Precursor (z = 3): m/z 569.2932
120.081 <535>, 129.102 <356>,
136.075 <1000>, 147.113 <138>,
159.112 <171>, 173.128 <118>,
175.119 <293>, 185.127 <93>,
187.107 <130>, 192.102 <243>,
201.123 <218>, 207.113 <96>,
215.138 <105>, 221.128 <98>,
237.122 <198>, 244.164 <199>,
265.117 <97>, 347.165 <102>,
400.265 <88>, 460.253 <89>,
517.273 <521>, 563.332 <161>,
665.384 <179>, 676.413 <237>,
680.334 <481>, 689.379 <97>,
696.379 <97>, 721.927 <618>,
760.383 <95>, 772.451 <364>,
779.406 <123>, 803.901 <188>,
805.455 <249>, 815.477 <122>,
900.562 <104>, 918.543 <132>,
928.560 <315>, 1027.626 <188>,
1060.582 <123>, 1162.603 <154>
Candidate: VSDLEDELELYRPK 99%
Formula: C75H120N18O27 | Precursor mass error: +0.4 ppm | Share of listed intensity explained: 37% | Bonds covered: 10 of 13 | From protein: RILP-like protein homolog (100116097, A0A7M7G9Q2) | Order not shown by the fragments: D3-E5, D6-E7
Fragment annotation:
147.113	y1
244.164	y2
400.265	y3
563.332	y4
676.413	y5
805.455	y6
918.543	y7
1162.603	y9
760.383	y12++
803.901	y13++
187.107	b2
129.102	y1-H2O
159.112	a2
136.075	imm. Y
Probably co-isolated: YTILRPAIVYGIGDR (3+, m/z 569.66): y1 175.119, b2 265.117, y3 347.165, y4 460.253, y5 517.273, y6 680.334, y7 779.406, b7 815.477, b8 928.560, b9 1027.626, y10 1060.582

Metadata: Species of origin: Nasonia vitripennis. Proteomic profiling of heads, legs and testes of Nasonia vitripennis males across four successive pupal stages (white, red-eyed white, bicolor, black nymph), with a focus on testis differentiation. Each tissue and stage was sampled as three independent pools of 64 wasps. The proteins were cleaved with trypsin. MS used: Q Exactive HF.